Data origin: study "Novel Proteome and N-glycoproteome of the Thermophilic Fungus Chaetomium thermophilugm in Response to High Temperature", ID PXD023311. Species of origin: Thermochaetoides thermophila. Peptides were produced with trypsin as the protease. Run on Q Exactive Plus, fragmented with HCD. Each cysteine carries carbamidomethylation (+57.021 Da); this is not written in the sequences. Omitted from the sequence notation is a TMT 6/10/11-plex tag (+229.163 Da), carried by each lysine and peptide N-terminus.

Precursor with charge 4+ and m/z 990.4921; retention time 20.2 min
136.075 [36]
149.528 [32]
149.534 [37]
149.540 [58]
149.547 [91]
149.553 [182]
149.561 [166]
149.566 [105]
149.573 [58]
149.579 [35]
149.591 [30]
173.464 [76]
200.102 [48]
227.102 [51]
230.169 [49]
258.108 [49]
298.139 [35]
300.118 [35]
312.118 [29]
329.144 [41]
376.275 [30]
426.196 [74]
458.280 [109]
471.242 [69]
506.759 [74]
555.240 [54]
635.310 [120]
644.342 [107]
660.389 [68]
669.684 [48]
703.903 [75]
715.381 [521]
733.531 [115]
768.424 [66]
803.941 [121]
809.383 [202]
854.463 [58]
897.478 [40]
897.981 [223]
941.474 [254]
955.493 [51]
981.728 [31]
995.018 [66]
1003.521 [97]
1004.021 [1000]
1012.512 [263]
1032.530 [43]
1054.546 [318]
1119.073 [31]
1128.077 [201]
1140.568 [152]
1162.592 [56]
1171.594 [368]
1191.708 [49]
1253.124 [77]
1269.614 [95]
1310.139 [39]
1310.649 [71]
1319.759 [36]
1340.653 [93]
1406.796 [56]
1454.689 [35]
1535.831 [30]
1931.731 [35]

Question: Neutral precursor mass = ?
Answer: 3957.939 Da; that is (m/z − 1.00728) times 4.

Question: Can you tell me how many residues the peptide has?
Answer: 31 residues.

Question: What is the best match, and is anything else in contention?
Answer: LN[Deamidated]GEAPEAQEANYSFTPDSTAESGASQQDKK
Certainty: 98%
Other candidates: none found

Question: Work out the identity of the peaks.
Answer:
- 1004.02: y15++
- 715.38: b5
- 1171.59: y18++
- 1054.55: y16++
- 1012.51: b8
- 941.47: b7
- 897.98: y13++
- 1128.08: y17++
- 1140.57: b9
- 803.94: y11++
- 733.53: y2
- 458.28: b2
- 644.34: b4
- 1269.61: b10
- 1340.65: b11
- 1253.12: y19++
- 703.90: y9++
- 426.20: internal PEAQ
- 1310.65: y20++ M+1
- 660.39: y8++
- 995.02: y15-H2O++
- 768.42: y10++
- 854.46: y12++
- 1406.80: y9
- 1162.59: y18-H2O++
- 555.24: internal PEAQE
- 955.49: y14++
- 227.10: internal PE
- 258.11: internal QE
- 1191.71: y6
- 230.17: cleaved tag
- 200.10: internal AQ
- 669.68: y15+++
- 329.14: internal EAQ
- 1310.14: y20++
- 136.08: imm. Y
- 1319.76: y8
- 298.14: internal EAP
- 300.12: internal PDS
- 1454.69: b12
- 1119.07: y17-H2O++
- 1535.83: y10
- 376.28: y1